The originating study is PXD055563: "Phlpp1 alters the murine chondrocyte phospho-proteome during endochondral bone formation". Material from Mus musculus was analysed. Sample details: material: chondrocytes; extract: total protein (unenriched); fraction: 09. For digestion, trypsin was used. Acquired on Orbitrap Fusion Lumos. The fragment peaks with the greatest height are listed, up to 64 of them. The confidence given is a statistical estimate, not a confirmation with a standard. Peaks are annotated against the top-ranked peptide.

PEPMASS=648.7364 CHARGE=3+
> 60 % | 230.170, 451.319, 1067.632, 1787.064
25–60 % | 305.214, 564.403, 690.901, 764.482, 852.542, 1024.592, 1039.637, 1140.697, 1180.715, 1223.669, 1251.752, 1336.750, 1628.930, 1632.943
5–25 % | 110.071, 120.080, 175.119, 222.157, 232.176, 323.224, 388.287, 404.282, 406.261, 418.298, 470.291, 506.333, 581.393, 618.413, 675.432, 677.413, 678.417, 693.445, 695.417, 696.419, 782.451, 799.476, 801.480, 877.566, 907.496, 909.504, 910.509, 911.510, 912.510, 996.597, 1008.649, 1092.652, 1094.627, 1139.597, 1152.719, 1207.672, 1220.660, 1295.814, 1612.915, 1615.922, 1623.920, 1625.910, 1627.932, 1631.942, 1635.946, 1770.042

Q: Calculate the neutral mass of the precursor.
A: Taking the proton mass 1.00728 off the m/z and then multiplying by 3 gives 1943.187 Da.

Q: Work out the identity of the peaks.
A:
| m/z | ion |
|---|---|
| 451.319 | y(1) |
| 564.403 | y(2) |
| 693.445 | y(3) |
| 764.482 | y(4) |
| 1207.672 | y(8) |
| 1180.715 | b(5) |
| 1251.752 | b(6) |
| 690.901 | b(7)++ |
| 675.432 | y(3)-H2O |
| 1152.719 | a(5) |
| 305.214 | cleaved tag |

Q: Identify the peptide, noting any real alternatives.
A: [+304.2071]-K[+304.2071]QVESAELK[+304.2071]
Estimated confidence: near certain

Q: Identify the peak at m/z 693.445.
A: The peak at m/z 693.445 is y(3): the last 3 residues (ELK), charge 1+.

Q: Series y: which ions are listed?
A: y1, y2, y3, y4 and y8.

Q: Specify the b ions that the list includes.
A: b5, b6 and b7.

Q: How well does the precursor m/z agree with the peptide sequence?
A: Referenced to the computed m/z of 648.7364, the error is 0.0 ppm.